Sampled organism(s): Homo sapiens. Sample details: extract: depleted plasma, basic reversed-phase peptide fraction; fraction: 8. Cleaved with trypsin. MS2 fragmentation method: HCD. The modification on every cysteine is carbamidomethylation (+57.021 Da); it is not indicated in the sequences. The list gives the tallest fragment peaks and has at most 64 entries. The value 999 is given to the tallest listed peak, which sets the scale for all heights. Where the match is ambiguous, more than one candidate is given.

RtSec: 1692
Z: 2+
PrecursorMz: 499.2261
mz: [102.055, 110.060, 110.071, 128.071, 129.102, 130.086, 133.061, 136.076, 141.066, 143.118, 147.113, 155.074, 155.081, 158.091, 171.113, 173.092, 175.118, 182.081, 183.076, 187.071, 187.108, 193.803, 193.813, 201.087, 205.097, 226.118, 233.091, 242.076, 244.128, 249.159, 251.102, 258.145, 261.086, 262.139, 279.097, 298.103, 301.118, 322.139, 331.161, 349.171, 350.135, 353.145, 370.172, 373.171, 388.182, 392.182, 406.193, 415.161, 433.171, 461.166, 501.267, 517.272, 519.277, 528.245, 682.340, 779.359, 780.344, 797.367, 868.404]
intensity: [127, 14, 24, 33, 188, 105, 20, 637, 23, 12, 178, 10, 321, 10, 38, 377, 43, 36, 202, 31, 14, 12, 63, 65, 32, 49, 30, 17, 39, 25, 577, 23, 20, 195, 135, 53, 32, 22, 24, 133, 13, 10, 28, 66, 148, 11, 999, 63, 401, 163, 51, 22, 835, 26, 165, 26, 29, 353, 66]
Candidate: EAN[Deamidated]YIGSDK
Assignment confidence: 0.99
Error: -2.4 ppm | Cleavages seen: 8 of 8 | Observed mass: 996.438 Da
Peak labels: 406.193 is y4+ | 519.277 is y5+ | 136.076 is Imm-Y | 251.102 is int N[Deamidated]Y-CO | 173.092 is a2+ | 797.367 is y7+ | 183.076 is b2-H2O+ | 262.139 is y2+ | 129.102 is y1-H2O+ | 147.113 is y1+ | 682.340 is y6+ | 461.166 is b4-H2O+ | 388.182 is y4-H2O+ | 279.097 is int N[Deamidated]Y | 349.171 is y3+ | 102.055 is a1+ | 130.086 is y1-NH3+ | 868.404 is y8+ | 373.171 is int IGSD | 201.087 is b2+ | 298.103 is b3-H2O+ | 501.267 is y5-H2O+ | 244.128 is y2-H2O+ | 171.113 is int IG | 187.071 is int AN[Deamidated] | 780.344 is y7-NH3+ | 779.359 is y7-H2O+ | 331.161 is y3-H2O+ | 258.145 is int IGS | 350.135 is int AN[Deamidated]Y | 143.118 is int IG-CO | 392.182 is int N[Deamidated]YI